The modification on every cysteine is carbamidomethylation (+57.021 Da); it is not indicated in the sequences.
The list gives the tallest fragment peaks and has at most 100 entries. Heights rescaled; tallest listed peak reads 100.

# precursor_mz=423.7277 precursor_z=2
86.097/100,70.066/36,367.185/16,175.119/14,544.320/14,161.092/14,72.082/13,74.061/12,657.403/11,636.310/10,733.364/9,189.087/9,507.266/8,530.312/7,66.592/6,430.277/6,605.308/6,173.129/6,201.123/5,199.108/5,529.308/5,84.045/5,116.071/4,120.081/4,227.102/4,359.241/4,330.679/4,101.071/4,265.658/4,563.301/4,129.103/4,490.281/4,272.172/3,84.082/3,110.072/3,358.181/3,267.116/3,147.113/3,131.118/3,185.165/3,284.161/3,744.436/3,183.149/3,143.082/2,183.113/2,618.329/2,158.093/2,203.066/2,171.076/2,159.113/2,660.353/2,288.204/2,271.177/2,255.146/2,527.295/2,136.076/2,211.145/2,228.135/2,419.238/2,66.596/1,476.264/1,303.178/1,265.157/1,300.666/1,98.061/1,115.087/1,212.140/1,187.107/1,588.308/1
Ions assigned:
70.066: P immonium
84.045: Q-NH3 immonium
86.097: L/I immonium
101.071: Q immonium
120.081: F immonium
158.093: y1-NH3
175.119: y1
201.123: a2
255.146: y2-NH3
272.172: y2
358.181: y6-H2O(2+)
367.185: y6(2+)
419.238: y3
490.281: y4
733.364: y6
Putative peptide: LDQAFPR
How sure: 95%
Alternative assignments: none
Modifications: none; Molecular formula: C38H59N11O11; Monoisotopic mass: 845.4396 Da; Mass error: +1.5 ppm; Intensity explained: 48%; Protein's organism: Myxococcus xanthus; Precursor neutral mass: 845.441 Da; Order taken from the database: D2-Q3
Probably co-isolated: TSLNAALR [z=2] - b2 189.087, y2 288.204, y3 359.241, y4 430.277, y5 544.320, y6 657.403, y7 744.436

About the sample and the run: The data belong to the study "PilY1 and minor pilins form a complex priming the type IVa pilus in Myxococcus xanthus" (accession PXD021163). Sample organism: Myxococcus xanthus DK 1622. Cells lysed in 2% SLS at 95 °C, reduced (TCEP), alkylated (iodoacetamide), acetone precipitated, trypsin digested, C18 desalted; nanoLC C18 120 min gradient on Q Exactive Plus, data-dependent MS/MS, label-free quantification (iBAQ). Protease: trypsin.